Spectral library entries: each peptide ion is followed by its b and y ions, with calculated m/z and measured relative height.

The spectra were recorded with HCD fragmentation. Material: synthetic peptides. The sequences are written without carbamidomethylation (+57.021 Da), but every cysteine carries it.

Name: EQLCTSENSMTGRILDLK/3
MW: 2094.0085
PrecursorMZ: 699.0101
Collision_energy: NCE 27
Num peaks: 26
147.113 105 y1
258.108 317 b2
260.197 586 y2
371.193 51 b3
375.224 65 y3
407.761 8 y7(2+)
458.285 16 y8(2+)
488.308 22 y4
523.805 14 y9(2+)
567.321 34 y10(2+)
601.392 8 y5
624.342 110 y11(2+)
688.864 152 y12(2+)
732.380 543 y13(2+)
782.904 989 y14(2+)
814.515 24 y7
862.919 999 y15(2+)
915.562 44 y8
919.461 722 y16(2+)
974.959 23 b17(2+)
983.490 14 y17(2+)
1046.603 20 y9
1133.635 18 y10
1247.678 29 y11
1376.720 10 y12
1463.752 16 y13

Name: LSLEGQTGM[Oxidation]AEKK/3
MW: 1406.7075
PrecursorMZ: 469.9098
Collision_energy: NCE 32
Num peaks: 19
147.113 252 y1
201.123 806 b2
275.208 302 y2
314.207 18 b3
340.176 25 y6(2+)
390.700 60 y7(2+)
404.250 26 y3
443.250 16 b4
454.729 45 y8(2+)
483.240 593 y9(2+)
547.761 618 y10(2+)
604.303 750 y11(2+)
622.323 82 y5
647.819 999 y12(2+)
679.344 295 y6
780.392 365 y7
908.451 51 y8
965.472 373 y9
1094.515 171 y10

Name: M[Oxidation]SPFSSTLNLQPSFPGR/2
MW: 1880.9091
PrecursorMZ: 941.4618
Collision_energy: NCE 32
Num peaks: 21
175.119 94 y1
232.140 12 y2
235.075 96 b2
329.193 373 y3
476.262 58 y4
479.196 60 b4
563.294 22 y5
566.228 32 b5
660.346 999 y6
788.405 236 y7
824.428 90 y15(2+)
901.489 124 y8
981.435 13 b9
1015.532 236 y9
1094.519 22 b10
1128.616 140 y10
1229.664 136 y11
1316.696 133 y12
1403.728 129 y13
1550.796 18 y14
1647.849 20 y15

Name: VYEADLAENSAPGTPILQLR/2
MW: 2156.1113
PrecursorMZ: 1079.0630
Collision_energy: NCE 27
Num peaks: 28
175.119 50 y1
263.139 69 b2
288.203 75 y2
392.182 64 b3
416.262 87 y3
463.219 40 b4
529.346 91 y4
578.246 95 b5
642.430 5 y5
691.330 106 b6
739.482 320 y6
762.367 91 b7
840.530 26 y7
891.409 67 b8
897.552 37 y8
994.604 999 y9
1005.452 36 b9
1065.641 184 y10
1092.484 47 b10
1152.674 136 y11
1163.521 47 b11
1266.716 152 y12
1395.759 171 y13
1418.643 12 b14
1466.796 148 y14
1579.880 26 y15
1694.907 19 y16
1765.944 6 y17

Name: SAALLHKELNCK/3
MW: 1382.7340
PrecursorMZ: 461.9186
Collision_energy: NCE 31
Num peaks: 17
147.113 66 y1
159.076 480 b2
230.114 130 b3
307.143 147 y2
343.198 18 b4
396.208 34 y6(2+)
421.186 105 y3
464.737 629 y7(2+)
521.279 322 y8(2+)
534.270 108 y4
577.821 283 y9(2+)
613.340 999 y10(2+)
648.858 220 y11(2+)
663.313 264 y5
791.408 408 y6
928.467 294 y7
1041.551 90 y8

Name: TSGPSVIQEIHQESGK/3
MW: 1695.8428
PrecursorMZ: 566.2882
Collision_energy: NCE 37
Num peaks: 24
147.113 125 y1
189.087 456 b2
204.134 211 y2
291.166 386 y3
343.161 146 b4
343.167 146 y6(2+)
399.709 41 y7(2+)
420.209 237 y4
464.230 53 y8(2+)
528.259 183 y9(2+)
548.267 481 y5
584.801 616 y10(2+)
634.336 181 y11(2+)
677.852 358 y12(2+)
685.326 999 y6
726.378 178 y13(2+)
754.889 130 y14(2+)
798.405 518 y15(2+)
798.410 518 y7
927.453 650 y8
1055.512 590 y9
1168.596 579 y10
1267.664 36 y11
1354.696 94 y12

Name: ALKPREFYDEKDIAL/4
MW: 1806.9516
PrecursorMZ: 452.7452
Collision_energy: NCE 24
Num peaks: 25
132.102 999 y1
185.128 124 b2
203.139 104 y2
313.223 13 b3
348.214 6 b6(2+)
421.748 19 b7(2+)
459.910 9 b11(3+)
498.253 212 b12(3+)
499.252 6 y12(3+)
503.279 32 b8(2+)
535.947 485 b13(3+)
541.951 8 y13(3+)
559.345 21 y5
559.626 371 b14(3+)
560.793 135 b9(2+)
625.314 77 b10(2+)
688.388 6 y6
689.362 135 b11(2+)
746.875 290 b12(2+)
748.375 10 y12(2+)
803.415 15 y7
803.417 15 b13(2+)
1005.552 6 b8
1120.579 17 b9
1249.621 22 b10

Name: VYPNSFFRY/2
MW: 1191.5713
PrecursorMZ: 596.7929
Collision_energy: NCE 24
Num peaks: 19
182.081 2 y1
263.139 107 b2
338.182 5 y2
360.192 2 b3
417.201 1 y6(2+)
465.727 999 y7(2+)
474.235 1 b4
485.251 10 y3
506.256 3 b8(2+)
547.259 60 y8(2+)
561.267 1 b5
632.319 10 y4
708.335 1 b6
719.351 26 y5
833.394 19 y6
855.404 1 b7
930.447 247 y7
1011.505 1 b8
1093.510 3 y8